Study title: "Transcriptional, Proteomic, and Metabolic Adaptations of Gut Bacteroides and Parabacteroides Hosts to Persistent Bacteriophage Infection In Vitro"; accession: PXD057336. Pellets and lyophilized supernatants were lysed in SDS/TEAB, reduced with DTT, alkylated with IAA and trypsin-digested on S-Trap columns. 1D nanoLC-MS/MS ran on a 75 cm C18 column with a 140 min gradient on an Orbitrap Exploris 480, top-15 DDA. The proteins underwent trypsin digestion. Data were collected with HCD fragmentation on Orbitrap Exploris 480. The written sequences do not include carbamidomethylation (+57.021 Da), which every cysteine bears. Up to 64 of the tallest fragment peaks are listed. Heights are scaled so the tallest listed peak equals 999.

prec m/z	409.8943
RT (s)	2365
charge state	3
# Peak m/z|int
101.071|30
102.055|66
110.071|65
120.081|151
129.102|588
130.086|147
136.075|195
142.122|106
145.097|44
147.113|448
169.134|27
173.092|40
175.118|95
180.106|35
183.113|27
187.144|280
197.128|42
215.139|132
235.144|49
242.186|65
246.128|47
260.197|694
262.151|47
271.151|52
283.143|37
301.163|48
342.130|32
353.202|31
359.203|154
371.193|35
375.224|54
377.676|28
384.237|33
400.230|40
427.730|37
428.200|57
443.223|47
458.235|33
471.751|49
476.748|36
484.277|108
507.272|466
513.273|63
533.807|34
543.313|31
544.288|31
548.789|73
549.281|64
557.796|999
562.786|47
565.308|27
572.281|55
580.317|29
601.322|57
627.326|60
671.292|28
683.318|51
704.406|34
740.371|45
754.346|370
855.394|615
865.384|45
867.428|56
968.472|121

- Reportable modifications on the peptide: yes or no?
  Modifications to report: none.

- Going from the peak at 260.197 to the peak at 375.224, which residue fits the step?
  The spacing of 115.027 matches aspartate (D), whose residue mass is 115.027.

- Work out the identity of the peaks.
  147.113 -> y1 | 260.197 -> y2 | 375.224 -> y3 | 543.313 -> y5 | 471.751 -> y8++ | 507.272 -> y9++ | 557.796 -> y10++ | 215.139 -> b2 | 968.472 -> b9 | 129.102 -> y1-H2O | 130.086 -> y1-NH3 | 242.186 -> y2-H2O | 548.789 -> y10-H2O++ | 549.281 -> y10-NH3++ | 197.128 -> b2-H2O | 187.144 -> a2 | 145.097 -> internal TA-CO | 173.092 -> internal TA | 271.151 -> internal RN | 458.235 -> internal TAER | 102.055 -> immonium E

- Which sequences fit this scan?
  ITAERNPADLK
ID confidence: very strong, 99%

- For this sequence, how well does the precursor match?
  theoretical_mz=409.8946; error=-0.7 ppm.

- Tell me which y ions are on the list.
  y1, y2, y3, y5, y8, y9 and y10.

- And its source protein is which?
  Glyceraldehyde-3-phosphate dehydrogenase (BT_4263, Q89ZV8, Bacteroides thetaiotaomicron), residues 75 to 85; it is shared, with other genes numbering 2.

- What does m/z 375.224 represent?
  At m/z 375.224 the ion is y3, which denotes the last 3 residues (DLK), charge 1+.